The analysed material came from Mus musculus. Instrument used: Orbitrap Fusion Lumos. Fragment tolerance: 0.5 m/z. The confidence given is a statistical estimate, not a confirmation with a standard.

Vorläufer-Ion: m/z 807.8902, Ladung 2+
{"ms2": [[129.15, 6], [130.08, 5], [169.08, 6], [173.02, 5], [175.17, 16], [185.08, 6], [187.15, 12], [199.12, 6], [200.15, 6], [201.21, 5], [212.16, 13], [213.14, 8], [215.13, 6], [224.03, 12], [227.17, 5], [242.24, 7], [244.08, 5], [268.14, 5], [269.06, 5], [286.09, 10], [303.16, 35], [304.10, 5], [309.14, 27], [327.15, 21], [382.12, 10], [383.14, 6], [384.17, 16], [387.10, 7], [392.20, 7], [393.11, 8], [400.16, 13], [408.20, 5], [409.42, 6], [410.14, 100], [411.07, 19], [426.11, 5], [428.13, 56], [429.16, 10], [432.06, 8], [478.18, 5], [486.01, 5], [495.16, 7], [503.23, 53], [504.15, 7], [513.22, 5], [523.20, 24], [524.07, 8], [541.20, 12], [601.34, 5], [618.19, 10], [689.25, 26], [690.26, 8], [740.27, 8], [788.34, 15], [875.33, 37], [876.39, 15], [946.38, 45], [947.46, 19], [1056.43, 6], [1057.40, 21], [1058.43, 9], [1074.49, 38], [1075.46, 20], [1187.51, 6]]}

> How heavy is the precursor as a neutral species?
1613.766 Da, found by subtracting 1.00728 from the m/z and multiplying the difference by 2.

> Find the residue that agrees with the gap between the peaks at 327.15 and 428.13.
Difference 100.98, in line with threonine (T) (residue mass 101.05).

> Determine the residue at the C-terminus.
R (arginine).

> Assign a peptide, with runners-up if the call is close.
[Gln->pyro-Glu]-QSQTLQASVADAEQR
Estimated confidence: confident

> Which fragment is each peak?
175.17 is y1, 199.12 is b2, 286.09 is y2-17, 303.16 is y2, 309.14 is b3-18, 327.15 is b3, 400.16 is a4, 410.14 is b4-18, 428.13 is b4, 429.16 is b4 iso1, 432.06 is y3, 503.23 is y4, 504.15 is y4 iso1, 513.22 is a5, 523.20 is b5-18, 524.07 is b5-18 iso1, 541.20 is b5, 618.19 is y5, 689.25 is y6, 690.26 is y6 iso1, 740.27 is b7, 788.34 is y7, 875.33 is y8, 876.39 is y8 iso1, 946.38 is y9, 947.46 is y9 iso1, 1056.43 is y10-18, 1057.40 is y10-17, 1058.43 is y10-17 iso1, 1074.49 is y10, 1075.46 is y10 iso1, 1187.51 is y11

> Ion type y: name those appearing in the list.
y1, y2, y3, y4, y5, y6, y7, y8, y9, y10 and y11.

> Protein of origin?
Keratin, type II cytoskeletal 4 (Krt4, P07744), residues 384 to 398.